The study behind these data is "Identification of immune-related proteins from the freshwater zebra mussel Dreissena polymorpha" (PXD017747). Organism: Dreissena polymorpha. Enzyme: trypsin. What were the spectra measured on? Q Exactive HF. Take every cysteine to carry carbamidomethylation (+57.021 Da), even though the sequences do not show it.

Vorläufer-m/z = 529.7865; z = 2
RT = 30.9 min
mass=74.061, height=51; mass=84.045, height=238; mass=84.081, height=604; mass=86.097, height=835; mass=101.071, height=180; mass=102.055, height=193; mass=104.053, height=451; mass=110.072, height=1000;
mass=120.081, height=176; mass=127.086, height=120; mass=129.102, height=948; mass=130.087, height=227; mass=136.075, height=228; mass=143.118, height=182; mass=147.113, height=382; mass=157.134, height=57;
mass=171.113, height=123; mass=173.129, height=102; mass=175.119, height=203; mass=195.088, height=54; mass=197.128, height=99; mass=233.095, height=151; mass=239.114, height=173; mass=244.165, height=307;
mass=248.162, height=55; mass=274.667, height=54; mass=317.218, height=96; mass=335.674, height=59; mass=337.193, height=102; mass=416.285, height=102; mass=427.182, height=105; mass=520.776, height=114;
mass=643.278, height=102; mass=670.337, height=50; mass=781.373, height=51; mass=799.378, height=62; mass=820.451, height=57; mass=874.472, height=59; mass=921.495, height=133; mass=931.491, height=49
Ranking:
1. HTFQEVGLK (99%)
PTMs: none; Precursor mass error: +2.6 ppm; Bonds covered: 7 of 8; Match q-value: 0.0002
Assigned peaks: immonium H (110.07), y1-H2O (129.10), immonium L/I (86.10), immonium K-NH3 (84.08), y1 (147.11), immonium E-H2O (84.05), y1-NH3 (130.09), immonium E (102.06), int GL-CO (143.12), immonium Q (101.07), immonium F (120.08), b2 (239.11), y8 (921.50), int GL (171.11), parent-H2O^2 (520.78), y6^2 (337.19), y4 (416.29), b5 (643.28), y3 (317.22), b7 (799.38), y7 (820.45), immonium T (74.06), b7-H2O (781.37)